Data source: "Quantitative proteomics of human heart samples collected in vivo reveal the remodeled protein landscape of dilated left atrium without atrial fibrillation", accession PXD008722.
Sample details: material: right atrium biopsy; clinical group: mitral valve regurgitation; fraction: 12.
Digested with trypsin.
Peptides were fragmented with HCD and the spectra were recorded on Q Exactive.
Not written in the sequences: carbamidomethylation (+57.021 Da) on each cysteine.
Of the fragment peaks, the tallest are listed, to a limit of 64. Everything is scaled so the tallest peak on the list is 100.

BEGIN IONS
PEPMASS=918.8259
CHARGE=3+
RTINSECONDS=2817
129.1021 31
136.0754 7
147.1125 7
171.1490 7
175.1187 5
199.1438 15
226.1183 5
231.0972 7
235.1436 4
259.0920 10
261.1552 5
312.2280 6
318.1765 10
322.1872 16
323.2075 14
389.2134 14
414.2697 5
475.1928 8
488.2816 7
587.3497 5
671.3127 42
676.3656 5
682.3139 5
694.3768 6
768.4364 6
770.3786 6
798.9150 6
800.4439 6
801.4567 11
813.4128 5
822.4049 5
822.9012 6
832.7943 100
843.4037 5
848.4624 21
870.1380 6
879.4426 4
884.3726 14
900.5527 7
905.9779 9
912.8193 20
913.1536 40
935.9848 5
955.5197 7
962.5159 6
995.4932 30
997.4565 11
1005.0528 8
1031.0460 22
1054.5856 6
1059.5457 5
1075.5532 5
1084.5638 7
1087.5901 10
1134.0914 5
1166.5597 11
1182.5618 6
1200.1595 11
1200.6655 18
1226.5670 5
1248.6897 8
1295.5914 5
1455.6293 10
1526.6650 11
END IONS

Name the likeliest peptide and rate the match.
Q[Deamidated]EPPKIHLDCPGRIPDTIVVVAGNK
Probability correct: 0.98

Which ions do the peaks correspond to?
832.7943	y23+++
913.1536	prec-NH3+++
129.1021	y1-H2O
1031.0460	y19++
848.4624	y16++
912.8193	prec-H2O+++
1200.6655	y22++ isotope
389.2134	y4
323.2075	internal PPK
1200.1595	y22++
318.1765	y3
259.0920	b2
1087.5901	y20++
905.9779	y17++
1248.6897	y23++
1084.5638	b19++
231.0972	a2
488.2816	y5
900.5527	y9
147.1125	y1
962.5159	y18++
312.2280	internal IVV
694.3768	b6
800.4439	y22+++
587.3497	y6
1134.0914	b20++
1075.5532	b19-H2O++
261.1552	y2
1059.5457	b9
676.3656	b6-H2O